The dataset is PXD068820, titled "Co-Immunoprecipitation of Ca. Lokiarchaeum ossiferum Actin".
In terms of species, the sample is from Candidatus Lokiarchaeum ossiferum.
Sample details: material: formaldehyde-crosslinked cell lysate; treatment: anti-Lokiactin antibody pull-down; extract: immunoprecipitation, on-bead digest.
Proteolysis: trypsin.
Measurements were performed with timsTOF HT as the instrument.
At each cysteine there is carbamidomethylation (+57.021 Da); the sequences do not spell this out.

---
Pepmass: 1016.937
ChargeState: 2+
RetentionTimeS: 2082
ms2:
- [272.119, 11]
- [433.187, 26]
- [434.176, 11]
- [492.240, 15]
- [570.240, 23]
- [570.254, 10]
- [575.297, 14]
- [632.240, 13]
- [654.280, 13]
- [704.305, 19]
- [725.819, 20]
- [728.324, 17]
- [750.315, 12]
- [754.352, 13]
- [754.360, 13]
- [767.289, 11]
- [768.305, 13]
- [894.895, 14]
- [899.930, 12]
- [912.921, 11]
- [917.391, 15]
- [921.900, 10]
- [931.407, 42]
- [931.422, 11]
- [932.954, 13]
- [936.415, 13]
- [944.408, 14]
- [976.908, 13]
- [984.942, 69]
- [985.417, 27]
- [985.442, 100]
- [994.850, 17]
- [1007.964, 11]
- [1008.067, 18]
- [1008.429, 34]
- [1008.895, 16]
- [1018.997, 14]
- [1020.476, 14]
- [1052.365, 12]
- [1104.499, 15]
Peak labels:
b3 272.119
y3 433.187
y4 570.240
y6 754.360
b7 767.289
b16-18^2 917.391
y15-18^2 921.900
p-17^2 1008.429
y8 1020.476
Top candidate: GDVFTCSVM[Oxidation]HEALHNHY
Match probability: 70%
Next best: none in contention
Precursor neutral mass: 2031.859 Da